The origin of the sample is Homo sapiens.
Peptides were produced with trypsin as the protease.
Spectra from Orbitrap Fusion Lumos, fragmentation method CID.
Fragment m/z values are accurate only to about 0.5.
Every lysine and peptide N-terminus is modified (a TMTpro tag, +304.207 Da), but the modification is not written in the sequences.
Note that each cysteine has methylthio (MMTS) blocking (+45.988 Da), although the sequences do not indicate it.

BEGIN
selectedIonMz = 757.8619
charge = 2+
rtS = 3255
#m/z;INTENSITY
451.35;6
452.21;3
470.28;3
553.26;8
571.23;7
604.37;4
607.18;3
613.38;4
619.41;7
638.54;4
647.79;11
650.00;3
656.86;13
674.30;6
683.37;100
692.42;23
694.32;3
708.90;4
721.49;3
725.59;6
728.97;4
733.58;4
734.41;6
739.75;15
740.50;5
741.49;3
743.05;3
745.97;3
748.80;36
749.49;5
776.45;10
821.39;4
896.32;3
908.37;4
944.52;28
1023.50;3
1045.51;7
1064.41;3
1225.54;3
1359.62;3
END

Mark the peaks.
607.18 is y6+, 619.41 is b3+, 694.32 is y7+, 734.41 is b4+, 748.80 is parent-H2O++, 821.39 is b5+, 896.32 is y9+, 908.37 is b6+, 1023.50 is b7+, 1225.54 is b9+

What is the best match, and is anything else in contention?
NSLDSSDSDSAL (99%)